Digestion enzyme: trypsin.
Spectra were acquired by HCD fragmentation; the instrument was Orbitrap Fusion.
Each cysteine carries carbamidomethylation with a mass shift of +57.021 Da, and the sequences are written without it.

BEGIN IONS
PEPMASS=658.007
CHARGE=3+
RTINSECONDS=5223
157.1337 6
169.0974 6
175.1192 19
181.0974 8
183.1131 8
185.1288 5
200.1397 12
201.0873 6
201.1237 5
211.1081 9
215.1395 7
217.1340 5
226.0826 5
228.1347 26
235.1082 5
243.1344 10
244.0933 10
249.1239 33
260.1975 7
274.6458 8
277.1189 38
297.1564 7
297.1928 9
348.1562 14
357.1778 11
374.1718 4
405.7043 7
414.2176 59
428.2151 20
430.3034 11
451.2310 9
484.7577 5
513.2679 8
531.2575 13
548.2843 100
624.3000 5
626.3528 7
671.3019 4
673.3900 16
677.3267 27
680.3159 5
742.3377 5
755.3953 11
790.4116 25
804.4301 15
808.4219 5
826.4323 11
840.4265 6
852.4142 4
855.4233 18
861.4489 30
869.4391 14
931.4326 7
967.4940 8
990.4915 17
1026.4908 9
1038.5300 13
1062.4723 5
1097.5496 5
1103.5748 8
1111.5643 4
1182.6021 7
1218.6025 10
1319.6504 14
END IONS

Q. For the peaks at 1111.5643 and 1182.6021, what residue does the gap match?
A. A difference of 71.0378 is observed; it matches alanine (A), residue mass 71.0371.

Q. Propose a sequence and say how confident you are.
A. INEPAKTDIEALEPFER (99%)

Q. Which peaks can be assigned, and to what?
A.
| m/z | ion |
|---|---|
| 548.2843 | y4 |
| 277.1189 | int(FE) |
| 249.1239 | int(FE-CO) |
| 861.4489 | y7 |
| 677.3267 | y5 |
| 228.1347 | b2 |
| 790.4116 | y6 |
| 175.1192 | y1 |
| 990.4915 | y8 |
| 869.4391 | b8 |
| 1319.6504 | y11 |
| 531.2575 | y4-NH3 |
| 200.1397 | a2 |
| 357.1778 | b3 |
| 244.0933 | int(NE) |
| 243.1344 | int(IE) |
| 1218.6025 | y10 |
| 297.1928 | int(PAK) |
| 451.2310 | y3 |
| 211.1081 | b2-NH3 |
| 274.6458 | y4++ |
| 1103.5748 | y9 |
| 513.2679 | int(PAKTD) |
| 1182.6021 | b11 |
| 626.3528 | int(PAKTDI) |
| 215.1395 | int(IE-CO) |
| 201.0873 | int(EA) |
| 157.1337 | int(AL-CO) |
| 169.0974 | int(PA) |
| 808.4219 | y14++ |
| 185.1288 | int(AL) |
| 226.0826 | int(NE-H2O) |
| 852.4142 | b8-NH3 |
| 374.1718 | int(EPF) |
| 1111.5643 | b10 |

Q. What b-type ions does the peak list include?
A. b2, b3, b8, b10 and b11.